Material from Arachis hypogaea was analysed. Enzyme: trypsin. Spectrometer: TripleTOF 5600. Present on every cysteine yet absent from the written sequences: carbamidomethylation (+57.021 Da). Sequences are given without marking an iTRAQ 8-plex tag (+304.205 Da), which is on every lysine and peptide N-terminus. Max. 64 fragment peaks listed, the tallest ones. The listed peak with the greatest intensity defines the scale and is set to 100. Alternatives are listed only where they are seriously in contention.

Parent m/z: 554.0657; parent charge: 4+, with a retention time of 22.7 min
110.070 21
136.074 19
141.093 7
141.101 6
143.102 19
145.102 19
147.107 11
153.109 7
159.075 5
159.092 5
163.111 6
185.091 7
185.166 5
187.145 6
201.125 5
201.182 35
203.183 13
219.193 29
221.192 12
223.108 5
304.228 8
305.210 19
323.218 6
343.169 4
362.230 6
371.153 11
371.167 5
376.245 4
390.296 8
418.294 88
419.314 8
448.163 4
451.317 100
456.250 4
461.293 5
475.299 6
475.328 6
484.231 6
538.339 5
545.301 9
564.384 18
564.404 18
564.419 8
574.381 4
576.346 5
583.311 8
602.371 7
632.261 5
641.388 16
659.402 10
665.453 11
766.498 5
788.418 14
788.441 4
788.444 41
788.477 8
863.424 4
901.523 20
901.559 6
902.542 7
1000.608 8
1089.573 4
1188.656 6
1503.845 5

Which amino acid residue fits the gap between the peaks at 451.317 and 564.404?
That is a gap of 113.087, so it matches leucine or isoleucine (L/I) (residue mass 113.084).

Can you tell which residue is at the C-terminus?
The residue is lysine (K).

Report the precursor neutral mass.
Taking the proton mass 1.00728 off the m/z and then multiplying by 4 gives 2212.234 Da.

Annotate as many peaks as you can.
451.317 y1 | 418.294 b1 | 788.444 b5 | 901.523 b6 | 305.210 intact tag | 564.404 y2 | 641.388 b4-18 | 371.153 internal PSGE | 665.453 y3 | 659.402 b4 | 583.311 internal PSGELV | 390.296 a1 | 1000.608 b7 | 185.091 internal PS | 602.371 b3 | 201.125 internal VT | 159.075 internal TG | 766.498 y4 | 574.381 a3

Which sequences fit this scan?
1. LPSGELVTGSSDTTLK, 0.99